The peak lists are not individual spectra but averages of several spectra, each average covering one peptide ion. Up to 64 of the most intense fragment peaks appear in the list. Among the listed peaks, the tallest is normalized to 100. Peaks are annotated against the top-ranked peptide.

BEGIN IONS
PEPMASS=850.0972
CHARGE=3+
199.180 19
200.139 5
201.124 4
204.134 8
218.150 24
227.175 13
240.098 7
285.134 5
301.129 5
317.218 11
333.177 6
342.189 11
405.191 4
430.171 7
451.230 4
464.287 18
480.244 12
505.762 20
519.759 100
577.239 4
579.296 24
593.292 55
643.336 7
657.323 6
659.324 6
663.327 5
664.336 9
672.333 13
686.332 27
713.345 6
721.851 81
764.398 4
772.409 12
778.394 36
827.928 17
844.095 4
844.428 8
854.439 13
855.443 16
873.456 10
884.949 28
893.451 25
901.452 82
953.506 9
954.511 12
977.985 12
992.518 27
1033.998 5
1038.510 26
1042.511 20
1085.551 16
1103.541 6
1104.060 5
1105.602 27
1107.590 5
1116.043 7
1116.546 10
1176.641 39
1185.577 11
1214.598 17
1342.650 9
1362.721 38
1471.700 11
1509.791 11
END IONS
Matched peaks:
| m/z | ion |
|---|---|
| 218.150 | y2 +AK |
| 317.218 | y3 +V |
| 464.287 | y4 +F |
| 1104.060 | y18++ |
| 342.189 | b3 +NAR |
| 659.324 | b6 +PGY |
| 772.409 | b7 +L |
| 901.452 | b8 +E |
| 451.230 | b8++ |
| 1038.510 | b9 +H |
| 519.759 | b9++ |
| 1185.577 | b10 +F |
| 593.292 | b10++ |
| 686.332 | b11++ +W |
| 721.851 | b12++ +A |
| 778.394 | b13++ +L |
| 827.928 | b14++ +V |
| 1116.546 | b18++ |
| 200.139 | y2-H2O |
| 201.124 | y2-NH3 |
| 713.345 | b12-NH3++ |
| 1033.998 | b17-H2O++ |
| 873.456 | a8 |
| 844.095 | precursor-H2O+++ |
| 844.428 | precursor-NH3+++ |
| 285.134 | internal HF |
| 405.191 | internal FWA |
Rank 1: NARPGYLEHFWALVN[Deamidated]WEFVAK (prob. 0.99)
Formula: C123H170N30O30
Calculated monoisotopic mass: 2547.2699 Da
Explained intensity: 53%
Source protein: Superoxide dismutase [Fe] (sodB, P0AGD3)
Location: 169-189
Organism: Escherichia coli
Residues whose order the peaks leave open: N1-R3, P4-Y6, N15-E17, A20-K21

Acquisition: Taxon: Escherichia coli. Acquired with HCD fragmentation.